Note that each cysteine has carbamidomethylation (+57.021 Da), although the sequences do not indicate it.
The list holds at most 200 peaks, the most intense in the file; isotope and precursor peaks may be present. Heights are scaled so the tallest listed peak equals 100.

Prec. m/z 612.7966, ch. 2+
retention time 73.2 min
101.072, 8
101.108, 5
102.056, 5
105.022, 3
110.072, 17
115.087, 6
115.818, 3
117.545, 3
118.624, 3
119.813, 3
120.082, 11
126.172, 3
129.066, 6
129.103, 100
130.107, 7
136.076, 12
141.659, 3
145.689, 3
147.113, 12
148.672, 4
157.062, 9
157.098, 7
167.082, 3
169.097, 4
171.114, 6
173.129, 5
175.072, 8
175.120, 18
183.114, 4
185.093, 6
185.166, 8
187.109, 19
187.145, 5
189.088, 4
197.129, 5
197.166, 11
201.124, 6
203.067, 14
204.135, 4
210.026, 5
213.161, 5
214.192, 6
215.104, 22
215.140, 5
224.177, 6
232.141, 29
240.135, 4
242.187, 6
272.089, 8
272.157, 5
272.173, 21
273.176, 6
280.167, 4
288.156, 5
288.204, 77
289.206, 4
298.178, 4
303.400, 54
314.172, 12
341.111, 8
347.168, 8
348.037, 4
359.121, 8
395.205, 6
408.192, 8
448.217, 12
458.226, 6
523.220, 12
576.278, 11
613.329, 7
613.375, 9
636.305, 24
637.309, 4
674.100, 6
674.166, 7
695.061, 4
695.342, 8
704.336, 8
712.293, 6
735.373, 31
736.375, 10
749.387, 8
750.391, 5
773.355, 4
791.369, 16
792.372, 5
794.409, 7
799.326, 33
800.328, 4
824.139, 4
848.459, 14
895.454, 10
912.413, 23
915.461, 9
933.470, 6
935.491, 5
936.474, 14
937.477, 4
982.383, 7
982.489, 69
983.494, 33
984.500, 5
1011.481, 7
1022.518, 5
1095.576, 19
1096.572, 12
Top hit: SDSSLVLDCTK (confidence 90%)
PTMs: only the fixed ones | Formula: C49H85N13O21S | Calculated monoisotopic mass: 1223.5704 Da | Mass error: +6.8 ppm | Cleavages seen: 8 of 10 | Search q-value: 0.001 | Precursor neutral mass: 1223.579 Da | Order taken from the database: S1-D2, C9-T10
Fragment annotation: 101.108 = immonium K; 129.103 = y1-H2O; 130.107 = y1-H2O isotope; 147.113 = y1; 175.072 = a2; 203.067 = b2; 272.089 = b3-H2O; 359.121 = b4-H2O; 408.192 = y3; 523.220 = y4; 636.305 = y5; 637.309 = y5 isotope; 735.373 = y6; 736.375 = y6 isotope; 848.459 = y7; 935.491 = y8; 1022.518 = y9
Apparently also in the isolation window: KISTVEYDIR/2 at m/z 612.34, with 175.120 = y1; 242.187 = b2; 288.204 = y2; 695.342 = y5; 794.409 = y6; 895.454 = y7; 936.474 = b8; 982.489 = y8; 1095.576 = y9

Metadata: organism=Drosophila melanogaster. The protease here was trypsin. Precursors were fragmented using HCD.